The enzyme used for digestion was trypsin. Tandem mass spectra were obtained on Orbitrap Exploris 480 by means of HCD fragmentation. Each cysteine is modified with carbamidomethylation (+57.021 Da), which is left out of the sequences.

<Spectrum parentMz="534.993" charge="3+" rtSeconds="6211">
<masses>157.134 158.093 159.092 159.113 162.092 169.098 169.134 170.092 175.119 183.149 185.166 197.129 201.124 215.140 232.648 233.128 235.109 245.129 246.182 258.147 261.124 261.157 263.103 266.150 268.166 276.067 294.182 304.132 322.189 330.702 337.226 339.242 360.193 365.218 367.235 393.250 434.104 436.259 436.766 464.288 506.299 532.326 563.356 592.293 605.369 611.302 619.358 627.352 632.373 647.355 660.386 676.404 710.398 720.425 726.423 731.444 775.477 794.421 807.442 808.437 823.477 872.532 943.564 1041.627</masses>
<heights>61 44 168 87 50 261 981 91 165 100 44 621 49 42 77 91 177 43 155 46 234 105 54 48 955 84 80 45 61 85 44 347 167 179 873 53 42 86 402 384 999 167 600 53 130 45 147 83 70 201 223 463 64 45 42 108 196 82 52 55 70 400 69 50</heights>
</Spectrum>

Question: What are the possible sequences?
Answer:
#1 PVAVPVPAPVAVPYVK (confidence 99%)

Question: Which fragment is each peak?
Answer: 169.098: internal-PA; 169.134: a(2); 197.129: b(2); 233.128: internal-PY-CO; 246.182: y(2); 261.124: internal-PY; 266.150: internal-PAP; 268.166: b(3); 294.182: internal-PVP; 339.242: a(4); 360.193: internal-VPY; 365.218: internal-PVPA; 367.235: b(4); 393.250: internal-VPVP; 436.259: internal-PAPVA; 436.766: y(8)^2; 464.288: b(5); 506.299: y(4); 563.356: b(6); 605.369: y(5); 627.352: internal-PVAVPY; 676.404: y(6); 731.444: b(8); 775.477: y(7); 872.532: y(8); 943.564: y(9)

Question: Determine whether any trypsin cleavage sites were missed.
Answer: None were missed.

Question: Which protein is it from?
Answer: Cuticle protein (A0A8R1WI44), residues 207 to 222; number of other genes with the same peptide: 1.

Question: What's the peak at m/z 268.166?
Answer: At m/z 268.166: b(3), corresponding to the first 3 residues (PVA), charge 1+.

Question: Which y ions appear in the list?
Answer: y2, y4, y5, y6, y7, y8 and y9.